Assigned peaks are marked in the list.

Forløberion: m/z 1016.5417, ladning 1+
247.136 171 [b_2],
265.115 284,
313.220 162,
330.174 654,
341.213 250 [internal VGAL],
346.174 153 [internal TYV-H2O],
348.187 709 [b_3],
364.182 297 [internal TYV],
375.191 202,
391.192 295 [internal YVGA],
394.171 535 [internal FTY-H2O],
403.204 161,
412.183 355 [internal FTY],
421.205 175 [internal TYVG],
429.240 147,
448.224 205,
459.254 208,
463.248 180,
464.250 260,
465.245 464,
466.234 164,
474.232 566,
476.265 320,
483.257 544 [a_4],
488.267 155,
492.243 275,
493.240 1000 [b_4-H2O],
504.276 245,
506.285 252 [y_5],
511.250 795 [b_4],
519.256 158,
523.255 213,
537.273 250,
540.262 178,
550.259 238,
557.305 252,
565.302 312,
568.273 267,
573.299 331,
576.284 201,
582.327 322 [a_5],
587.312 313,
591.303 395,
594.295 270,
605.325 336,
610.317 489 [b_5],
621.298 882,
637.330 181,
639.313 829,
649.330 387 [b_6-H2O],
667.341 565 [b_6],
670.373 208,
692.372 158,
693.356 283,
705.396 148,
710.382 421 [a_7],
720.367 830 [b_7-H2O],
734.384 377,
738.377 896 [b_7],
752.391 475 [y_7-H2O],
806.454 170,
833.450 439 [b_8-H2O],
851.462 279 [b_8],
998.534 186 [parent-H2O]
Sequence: VFTYVGALF, 0.99
Mods: none
Chemical formula: C52H73N9O12
Error: -3.4 ppm
Backbone bonds with an ion: 7 of 8
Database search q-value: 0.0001
Protein: Reticulon-4 (RTN4, Q9NQC3)
Residues: 1127-1135

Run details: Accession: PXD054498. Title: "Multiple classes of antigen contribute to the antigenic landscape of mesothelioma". The specimen is from Homo sapiens. Experimental condition: material: pleural effusion cells; clinical group: epithelioid malignant pleural mesothelioma; extract: HLA class I peptides (W6/32 immunoprecipitation). Peptides analyzed as is, no protease digest. Note that the instrument was Bruker Daltonics timsTOF series.